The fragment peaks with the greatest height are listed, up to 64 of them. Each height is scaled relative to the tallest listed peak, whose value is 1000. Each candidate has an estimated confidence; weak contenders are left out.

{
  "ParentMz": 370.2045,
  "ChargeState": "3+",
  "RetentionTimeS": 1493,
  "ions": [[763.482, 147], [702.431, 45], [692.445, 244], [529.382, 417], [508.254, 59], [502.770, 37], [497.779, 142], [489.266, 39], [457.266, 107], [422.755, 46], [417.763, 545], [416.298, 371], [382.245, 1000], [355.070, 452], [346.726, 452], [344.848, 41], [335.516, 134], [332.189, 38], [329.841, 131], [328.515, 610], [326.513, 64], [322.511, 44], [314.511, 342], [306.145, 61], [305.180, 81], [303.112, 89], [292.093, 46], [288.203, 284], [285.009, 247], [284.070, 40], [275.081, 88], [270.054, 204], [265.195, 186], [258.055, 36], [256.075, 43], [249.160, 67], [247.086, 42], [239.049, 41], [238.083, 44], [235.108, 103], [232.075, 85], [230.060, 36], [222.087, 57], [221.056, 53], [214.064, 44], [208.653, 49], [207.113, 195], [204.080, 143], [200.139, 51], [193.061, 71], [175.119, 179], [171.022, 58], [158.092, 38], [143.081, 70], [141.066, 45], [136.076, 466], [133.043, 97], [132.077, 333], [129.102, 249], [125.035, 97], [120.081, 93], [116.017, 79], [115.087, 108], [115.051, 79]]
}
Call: NC(cam)AAYLKLR 99%
Modifications: carbamidomethylation on C2
Calculated monoisotopic mass: 1107.5859 Da
Mass error: +5.2 ppm
Cleavages seen: 8 of 8
Precursor neutral mass: 1107.592 Da
Assignments: 382.25 y6^2+, 417.76 y7^2+, 136.08 Imm-Y, 346.73 y5^2+, 529.38 y4, 416.30 y3, 288.20 y2, 692.45 y5, 207.11 internal-AY-CO, 265.20 y4^2+, 175.12 y1, 763.48 y6, 204.08 internal-C(cam)A-CO, 497.78 y8^2+, 115.09 internal-AA-CO, 235.11 internal-AY, 133.04 Imm-C(cam), 303.11 internal-C(cam)AA, 275.08 b2, 232.08 internal-C(cam)A, 143.08 internal-AA, 306.15 internal-AAY, 200.14 y3-NH3^2+, 208.65 y3^2+, 247.09 a2, 489.27 y8-NH3^2+, 158.09 y1-NH3, 332.19 y8^3+, 258.06 b2-NH3

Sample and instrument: This sample is of Homo sapiens origin. Sample details: strain: HUVEC; material: endothelial cell lysate immunoprecipitate; method: nanoLC-MS/MS Q Exactive, label-free DDA. Protein cleavage by trypsin. Fragmentation | HCD.